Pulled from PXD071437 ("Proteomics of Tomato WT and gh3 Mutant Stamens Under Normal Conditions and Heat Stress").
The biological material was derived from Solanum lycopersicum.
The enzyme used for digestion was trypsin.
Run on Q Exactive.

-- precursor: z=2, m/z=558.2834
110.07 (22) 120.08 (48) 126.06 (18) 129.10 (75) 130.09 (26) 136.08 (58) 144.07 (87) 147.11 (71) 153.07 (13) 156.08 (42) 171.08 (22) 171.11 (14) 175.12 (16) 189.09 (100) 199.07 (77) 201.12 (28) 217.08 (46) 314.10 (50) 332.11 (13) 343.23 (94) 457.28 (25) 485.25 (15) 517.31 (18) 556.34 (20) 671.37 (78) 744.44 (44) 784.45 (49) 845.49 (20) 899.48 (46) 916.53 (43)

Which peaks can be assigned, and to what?
  147.11 y1
  343.23 y3
  457.28 y4
  556.34 y5
  671.37 y6
  784.45 y7
  899.48 y8
  217.08 b2
  332.11 b3
  129.10 y1-H2O
  130.09 y1-NH3
  199.07 b2-H2O
  314.10 b3-H2O
  189.09 a2

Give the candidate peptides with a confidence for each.
1. DTDLDVNPVK | almost certain